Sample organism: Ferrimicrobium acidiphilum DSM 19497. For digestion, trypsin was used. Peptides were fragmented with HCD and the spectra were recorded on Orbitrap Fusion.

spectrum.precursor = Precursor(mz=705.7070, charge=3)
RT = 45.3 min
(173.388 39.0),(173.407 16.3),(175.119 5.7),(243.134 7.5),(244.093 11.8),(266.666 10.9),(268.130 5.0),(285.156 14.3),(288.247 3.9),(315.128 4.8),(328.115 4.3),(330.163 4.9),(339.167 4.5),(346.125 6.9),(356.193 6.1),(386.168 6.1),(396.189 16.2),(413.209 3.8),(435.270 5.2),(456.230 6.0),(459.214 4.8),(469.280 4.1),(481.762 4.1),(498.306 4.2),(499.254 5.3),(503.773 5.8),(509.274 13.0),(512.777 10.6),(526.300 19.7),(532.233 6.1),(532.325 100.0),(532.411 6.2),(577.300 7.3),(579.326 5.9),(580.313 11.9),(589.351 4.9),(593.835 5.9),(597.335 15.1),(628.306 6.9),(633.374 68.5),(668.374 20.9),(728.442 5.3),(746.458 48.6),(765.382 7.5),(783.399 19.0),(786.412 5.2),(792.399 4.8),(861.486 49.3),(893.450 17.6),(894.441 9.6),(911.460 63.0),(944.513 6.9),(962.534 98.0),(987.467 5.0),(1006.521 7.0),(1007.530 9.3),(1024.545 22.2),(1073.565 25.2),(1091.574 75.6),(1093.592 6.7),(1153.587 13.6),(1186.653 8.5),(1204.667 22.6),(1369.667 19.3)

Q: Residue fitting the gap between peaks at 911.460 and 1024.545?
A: Taking the difference yields 113.085, in agreement with leucine or isoleucine (L/I), residue mass 113.084.

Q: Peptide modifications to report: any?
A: No, none to report.

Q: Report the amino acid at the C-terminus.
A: R, arginine.

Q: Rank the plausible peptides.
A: QGVAGLAADQLETDLTPLFR
Confidence: almost certain, 99%

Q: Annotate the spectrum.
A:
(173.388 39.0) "n/a",(173.407 16.3) "n/a",(175.119 5.7) "y1",(243.134 7.5) "int(LE)",(244.093 11.8) "int(DQ)",(266.666 10.9) "y4(2+)",(268.130 5.0) "b3-NH3",(285.156 14.3) "b3",(288.247 3.9) "n/a",(315.128 4.8) "n/a",(328.115 4.3) "int(ETD-H2O)",(330.163 4.9) "n/a",(339.167 4.5) "b4-NH3",(346.125 6.9) "int(ETD)",(356.193 6.1) "b4",(386.168 6.1) "int(AADQ)",(396.189 16.2) "b5-NH3",(413.209 3.8) "n/a",(435.270 5.2) "y3",(456.230 6.0) "n/a",(459.214 4.8) "n/a",(469.280 4.1) "n/a",(481.762 4.1) "n/a",(498.306 4.2) "a6",(499.254 5.3) "n/a",(503.773 5.8) "n/a",(509.274 13.0) "b6-NH3",(512.777 10.6) "n/a",(526.300 19.7) "b6",(532.233 6.1) "n/a",(532.325 100.0) "y4",(532.411 6.2) "n/a",(577.300 7.3) "n/a",(579.326 5.9) "b7-H2O",(580.313 11.9) "b7-NH3",(589.351 4.9) "n/a",(593.835 5.9) "n/a",(597.335 15.1) "b7",(628.306 6.9) "n/a",(633.374 68.5) "y5",(668.374 20.9) "b8",(728.442 5.3) "y6-H2O",(746.458 48.6) "y6",(765.382 7.5) "n/a",(783.399 19.0) "b9",(786.412 5.2) "y14-H2O(2+)",(792.399 4.8) "n/a",(861.486 49.3) "y7",(893.450 17.6) "b10-H2O",(894.441 9.6) "b10-NH3",(911.460 63.0) "b10",(944.513 6.9) "n/a",(962.534 98.0) "y8",(987.467 5.0) "n/a",(1006.521 7.0) "n/a",(1007.530 9.3) "n/a",(1024.545 22.2) "b11",(1073.565 25.2) "y9-H2O",(1091.574 75.6) "y9",(1093.592 6.7) "n/a",(1153.587 13.6) "b12",(1186.653 8.5) "y10-H2O",(1204.667 22.6) "y10",(1369.667 19.3) "b14"